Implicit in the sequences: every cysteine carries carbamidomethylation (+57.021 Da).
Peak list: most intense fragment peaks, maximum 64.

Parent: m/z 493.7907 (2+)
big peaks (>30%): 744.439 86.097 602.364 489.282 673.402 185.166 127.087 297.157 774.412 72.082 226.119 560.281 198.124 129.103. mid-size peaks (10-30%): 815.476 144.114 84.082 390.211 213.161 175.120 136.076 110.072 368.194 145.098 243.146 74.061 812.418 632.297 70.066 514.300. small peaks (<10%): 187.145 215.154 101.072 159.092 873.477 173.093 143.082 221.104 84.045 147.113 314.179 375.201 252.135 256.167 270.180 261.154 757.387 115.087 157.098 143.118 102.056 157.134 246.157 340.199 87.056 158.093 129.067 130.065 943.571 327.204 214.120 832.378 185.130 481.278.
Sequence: K(carb)AAAIVTNR - good, 85%
Error: -0.0 ppm
Matched intensity: 63%
Order not shown by the fragments: T7-N8
Annotated peaks: 72.082 immonium V | 74.061 immonium T | 86.097 immonium L/I | 87.056 immonium N | 115.087 AA-28 internal | 143.082 AA internal | 144.114 a1 | 157.134 AI-28 internal | 158.093 y1-17 | 175.120 y1 | 185.130 AI internal | 185.166 IV-28 internal | 213.161 IV internal | 214.120 AAA internal | 215.154 a2 | 226.119 b2-17 | 243.146 b2 | 256.167 AAI internal | 297.157 b3-17 | 327.204 AAAI internal | 368.194 b4-17 | 390.211 y3 | 481.278 b5-17 | 489.282 y4 | 602.364 y5 | 673.402 y6 | 744.439 y7 | 815.476 y8

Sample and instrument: The origin of the sample is Enterobacter cloacae. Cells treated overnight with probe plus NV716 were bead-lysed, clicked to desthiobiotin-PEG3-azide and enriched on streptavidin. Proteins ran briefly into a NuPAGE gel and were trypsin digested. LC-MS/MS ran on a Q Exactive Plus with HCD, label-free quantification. Sample details: strain: ATCC 23355; material: cell lysate; extract: streptavidin enrichment of click-labelled proteins. Protein digestion was performed with trypsin. Instrument = Q Exactive Plus. These are deconvoluted peaks, so an ion of higher charge, the precursor included, can appear at its 1+ m/z.